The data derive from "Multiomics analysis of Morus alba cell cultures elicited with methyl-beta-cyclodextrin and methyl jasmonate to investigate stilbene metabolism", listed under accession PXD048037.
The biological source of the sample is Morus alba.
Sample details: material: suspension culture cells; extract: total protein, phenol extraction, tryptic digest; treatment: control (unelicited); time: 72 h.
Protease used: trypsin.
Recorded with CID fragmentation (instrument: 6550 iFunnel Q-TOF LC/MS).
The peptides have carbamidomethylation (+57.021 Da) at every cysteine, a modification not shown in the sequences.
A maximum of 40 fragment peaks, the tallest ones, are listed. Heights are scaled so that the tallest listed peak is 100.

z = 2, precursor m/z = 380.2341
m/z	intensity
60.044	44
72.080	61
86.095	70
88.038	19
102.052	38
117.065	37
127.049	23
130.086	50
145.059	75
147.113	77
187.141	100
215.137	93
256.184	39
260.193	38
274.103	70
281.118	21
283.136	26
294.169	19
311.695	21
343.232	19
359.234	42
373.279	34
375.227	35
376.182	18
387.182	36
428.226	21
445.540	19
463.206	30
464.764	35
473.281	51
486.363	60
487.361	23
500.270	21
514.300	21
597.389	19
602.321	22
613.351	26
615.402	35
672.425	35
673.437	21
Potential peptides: {"SGELLIK": "99%"}
Precursor mass error: -0.2 ppm | Explained intensity: 49% | From protein: Succinate-semialdehyde dehydrogenase (Acetylating) (L484_013106, W9RCD5) | Location: 114-120 | Order not shown by the fragments: none
Annotated peaks:
  60.044 a1
  86.095 imm L/I
  117.065 a2
  127.049 b2-H2O
  130.086 y1-NH3
  145.059 b2
  147.113 y1
  260.193 y2
  274.103 b3
  373.279 y3
  387.182 b4
  486.363 y4
  500.270 b5
  597.389 y5-H2O
  613.351 b6
  615.402 y5
  672.425 y6